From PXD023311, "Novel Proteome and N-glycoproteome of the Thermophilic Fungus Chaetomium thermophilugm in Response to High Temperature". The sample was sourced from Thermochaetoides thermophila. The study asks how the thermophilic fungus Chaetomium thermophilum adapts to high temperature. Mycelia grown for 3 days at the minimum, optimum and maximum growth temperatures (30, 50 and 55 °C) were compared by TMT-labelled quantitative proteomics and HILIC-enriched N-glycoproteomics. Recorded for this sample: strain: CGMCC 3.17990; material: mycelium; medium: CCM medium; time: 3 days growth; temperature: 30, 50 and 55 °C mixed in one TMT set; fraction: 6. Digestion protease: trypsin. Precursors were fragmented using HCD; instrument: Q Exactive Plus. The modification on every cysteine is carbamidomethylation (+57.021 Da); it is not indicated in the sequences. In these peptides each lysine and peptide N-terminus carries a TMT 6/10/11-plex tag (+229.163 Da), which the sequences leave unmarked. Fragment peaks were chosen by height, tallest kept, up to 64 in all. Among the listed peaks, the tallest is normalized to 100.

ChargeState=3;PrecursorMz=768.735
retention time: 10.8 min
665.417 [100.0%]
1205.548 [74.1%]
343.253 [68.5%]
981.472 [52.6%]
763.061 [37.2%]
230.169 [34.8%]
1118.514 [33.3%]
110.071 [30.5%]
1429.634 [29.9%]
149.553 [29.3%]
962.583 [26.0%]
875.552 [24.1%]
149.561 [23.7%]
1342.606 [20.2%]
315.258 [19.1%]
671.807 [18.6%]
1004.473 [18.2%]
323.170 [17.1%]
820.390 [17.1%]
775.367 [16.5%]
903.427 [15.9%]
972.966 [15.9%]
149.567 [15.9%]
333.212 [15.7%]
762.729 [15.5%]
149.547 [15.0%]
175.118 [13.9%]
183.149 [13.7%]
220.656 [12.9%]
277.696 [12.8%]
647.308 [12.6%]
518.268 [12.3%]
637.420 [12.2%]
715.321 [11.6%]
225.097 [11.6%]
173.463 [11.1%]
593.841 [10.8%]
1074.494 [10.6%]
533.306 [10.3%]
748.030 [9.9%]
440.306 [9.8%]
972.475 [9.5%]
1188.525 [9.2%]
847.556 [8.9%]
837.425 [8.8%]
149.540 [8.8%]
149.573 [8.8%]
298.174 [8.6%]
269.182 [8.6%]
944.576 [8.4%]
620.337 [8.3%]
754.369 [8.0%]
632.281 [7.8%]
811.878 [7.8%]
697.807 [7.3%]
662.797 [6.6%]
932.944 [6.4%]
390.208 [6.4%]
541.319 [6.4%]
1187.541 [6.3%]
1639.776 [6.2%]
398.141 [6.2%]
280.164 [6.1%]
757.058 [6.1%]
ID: LPPQPISHSNTQQEQSQR
How sure: 0.99
Mods: only the fixed ones
Formula: C94[13C]4H159N30[15N]O33
Theoretical neutral mass: 2303.1821 Da
Matched intensity: 79%
Bond coverage: 14 of 17
Protein match: Sec20 C-terminal domain-containing protein (CTHT_0054270, G0SBP1)
Location: 169-186
Stretches of unproven order: P3-Q4, P5-I6, S16-Q17
Peak identities:
  665.417 b4
  1205.548 y10
  343.253 b1
  981.472 y17^2+
  763.061 prec-NH3^3+
  230.169 cleaved tag
  1118.514 y9
  110.071 imm. H
  1429.634 y12
  962.583 b7
  875.552 b6
  1342.606 y11
  315.258 a1
  671.807 y11^2+
  1004.473 y8
  323.170 int(PPQ)
  820.390 y14^2+
  775.367 y6
  903.427 y7
  972.966 y17-NH3^2+
  762.729 prec-H2O^3+
  175.118 y1
  647.308 y5
  518.268 y4
  637.420 a4
  715.321 y12^2+
  225.097 int(SH)
  593.841 b9^2+
  533.306 int(PPQPI)
  440.306 b2
  972.475 y17-H2O^2+
  1188.525 y10-NH3
  847.556 a6
  298.174 int(PIS)
  944.576 b7-H2O
  620.337 int(PPQPIS)
  811.878 y14-NH3^2+
  662.797 y11-H2O^2+
  932.944 y16^2+
  390.208 y3
  541.319 b8-H2O^2+
  1187.541 y10-H2O
  1639.776 y14
  280.164 int(PIS-H2O)